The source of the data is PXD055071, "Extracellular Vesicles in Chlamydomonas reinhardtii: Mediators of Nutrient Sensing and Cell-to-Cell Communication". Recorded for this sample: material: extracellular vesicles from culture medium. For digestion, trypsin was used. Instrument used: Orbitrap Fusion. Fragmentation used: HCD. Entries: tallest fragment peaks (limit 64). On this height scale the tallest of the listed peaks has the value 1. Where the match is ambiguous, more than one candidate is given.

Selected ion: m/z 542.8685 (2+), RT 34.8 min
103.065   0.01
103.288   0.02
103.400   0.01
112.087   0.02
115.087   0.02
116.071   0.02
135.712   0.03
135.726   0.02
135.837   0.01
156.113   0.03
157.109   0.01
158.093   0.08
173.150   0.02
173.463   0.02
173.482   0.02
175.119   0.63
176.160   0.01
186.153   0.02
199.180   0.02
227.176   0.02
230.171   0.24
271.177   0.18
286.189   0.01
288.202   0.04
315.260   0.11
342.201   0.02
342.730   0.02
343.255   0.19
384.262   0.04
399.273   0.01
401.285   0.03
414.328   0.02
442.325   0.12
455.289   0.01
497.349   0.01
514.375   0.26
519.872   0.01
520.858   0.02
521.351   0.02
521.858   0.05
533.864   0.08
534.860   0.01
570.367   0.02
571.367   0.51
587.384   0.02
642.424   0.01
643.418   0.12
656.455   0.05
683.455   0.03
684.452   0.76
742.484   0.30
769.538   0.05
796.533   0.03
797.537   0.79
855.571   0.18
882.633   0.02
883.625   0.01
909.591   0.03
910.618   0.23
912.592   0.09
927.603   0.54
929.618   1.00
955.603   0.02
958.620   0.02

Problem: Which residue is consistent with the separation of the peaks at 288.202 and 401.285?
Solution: Subtraction gives 113.083, which matches the residue mass of leucine or isoleucine (L/I) (113.084).

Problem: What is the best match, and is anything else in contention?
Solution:
  (tmt)-LVELLLR, firm

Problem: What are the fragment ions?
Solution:
y1	175.119
y2	288.202
y3	401.285
y4	514.375
y5	643.418
y6	742.484
b1	343.255
b2	442.325
b3	571.367
b4	684.452
b5	797.537
b6	910.618
y1-H2O	157.109
y1-NH3	158.093
y2-NH3	271.177
y3-NH3	384.262
y4-NH3	497.349
a1	315.260
a2	414.328
a4	656.455
a5	769.538
prec-H2O^2	533.864
internal LL-CO	199.180
internal LL	227.176
internal VEL	342.201
internal VELL	455.289
immonium R-NH3	112.087
cleaved tag	230.171